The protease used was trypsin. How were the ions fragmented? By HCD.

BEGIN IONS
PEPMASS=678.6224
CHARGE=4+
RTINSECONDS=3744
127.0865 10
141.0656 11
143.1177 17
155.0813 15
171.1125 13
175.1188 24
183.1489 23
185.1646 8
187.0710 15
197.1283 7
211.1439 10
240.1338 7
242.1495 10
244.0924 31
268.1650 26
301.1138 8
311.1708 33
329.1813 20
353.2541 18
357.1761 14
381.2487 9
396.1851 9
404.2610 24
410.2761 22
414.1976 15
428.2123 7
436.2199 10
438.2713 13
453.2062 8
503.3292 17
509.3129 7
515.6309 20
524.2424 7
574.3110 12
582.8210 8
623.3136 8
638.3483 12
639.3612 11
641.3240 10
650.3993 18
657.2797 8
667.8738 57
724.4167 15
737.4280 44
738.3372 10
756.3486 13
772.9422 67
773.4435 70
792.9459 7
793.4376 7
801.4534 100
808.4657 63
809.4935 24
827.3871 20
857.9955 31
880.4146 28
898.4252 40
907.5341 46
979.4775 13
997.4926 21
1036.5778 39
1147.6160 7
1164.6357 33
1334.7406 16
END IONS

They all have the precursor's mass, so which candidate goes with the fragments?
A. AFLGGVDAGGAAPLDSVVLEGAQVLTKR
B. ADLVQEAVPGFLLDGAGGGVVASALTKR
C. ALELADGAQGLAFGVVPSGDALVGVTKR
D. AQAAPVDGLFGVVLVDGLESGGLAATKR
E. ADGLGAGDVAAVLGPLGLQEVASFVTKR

E

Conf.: confident, 99%
Fragment matches: 175.1188: y1 +R, 404.2610: y3 +TK, 503.3292: y4 +V, 650.3993: y5 +F, 737.4280: y6 +S, 808.4657: y7 +A, 907.5341: y8 +V, 1036.5778: y9 +E, 1164.6357: y10 +Q, 582.8210: y10²⁺, 639.3612: y11²⁺ +L, 1334.7406: y12 +G, 667.8738: y12²⁺, 724.4167: y13²⁺ +L, 772.9422: y14²⁺ +P, 515.6309: y14³⁺, 801.4534: y15²⁺ +G, 857.9955: y16²⁺ +L, 187.0710: b2 +AD, 244.0924: b3 +G, 357.1761: b4 +L, 414.1976: b5 +G, 657.2797: b8 +AGD, 756.3486: b9 +V, 827.3871: b10 +A, 898.4252: b11 +A, 997.4926: b12 +V, 1147.6160: y10-NH3, 574.3110: y10-NH3²⁺, 792.9459: y15-NH3²⁺, 396.1851: b5-H2O, 524.2424: b7-H2O, 738.3372: b9-H2O, 880.4146: b11-H2O, 979.4775: b12-H2O, 329.1813: a4, 127.0865: int. GP-CO, 143.1177: int. GL-CO, 155.0813: int. GP, 171.1125: int. GL, 183.1489: int. PL-CO, 211.1439: int. PL, 242.1495: int. LQ, 268.1650: int. LGP, 301.1138: int. GAGD, 381.2487: int. LGPL, 428.2123: int. GLQE, 638.3483: int. PLGLQE, 773.4435: y14²⁺ iso1